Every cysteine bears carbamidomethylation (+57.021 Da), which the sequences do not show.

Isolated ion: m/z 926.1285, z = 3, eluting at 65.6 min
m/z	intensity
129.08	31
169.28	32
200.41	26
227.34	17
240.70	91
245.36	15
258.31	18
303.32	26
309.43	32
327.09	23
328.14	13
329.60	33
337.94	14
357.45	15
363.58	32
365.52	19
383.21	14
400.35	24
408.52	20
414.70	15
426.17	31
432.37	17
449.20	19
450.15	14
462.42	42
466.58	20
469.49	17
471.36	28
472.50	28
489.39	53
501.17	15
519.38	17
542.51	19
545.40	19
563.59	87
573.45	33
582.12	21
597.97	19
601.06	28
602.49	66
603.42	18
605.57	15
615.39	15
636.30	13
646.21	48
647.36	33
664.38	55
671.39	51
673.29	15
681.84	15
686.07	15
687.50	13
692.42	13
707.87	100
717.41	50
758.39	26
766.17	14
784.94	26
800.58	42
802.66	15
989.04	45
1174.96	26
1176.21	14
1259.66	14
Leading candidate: not identified
Precursor neutral mass: 2775.364 Da

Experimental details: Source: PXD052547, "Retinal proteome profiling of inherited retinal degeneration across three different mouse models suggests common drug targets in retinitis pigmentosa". Organism: Mus musculus. Recorded for this sample: material: retina; genotype: RhoP23H/WT heterozygous; health: retinitis pigmentosa model (autosomal dominant). Digestion: trypsin. Recorded with HCD fragmentation (instrument: Orbitrap Fusion Lumos). Fragment masses are of low resolution, good to about 0.5 m/z.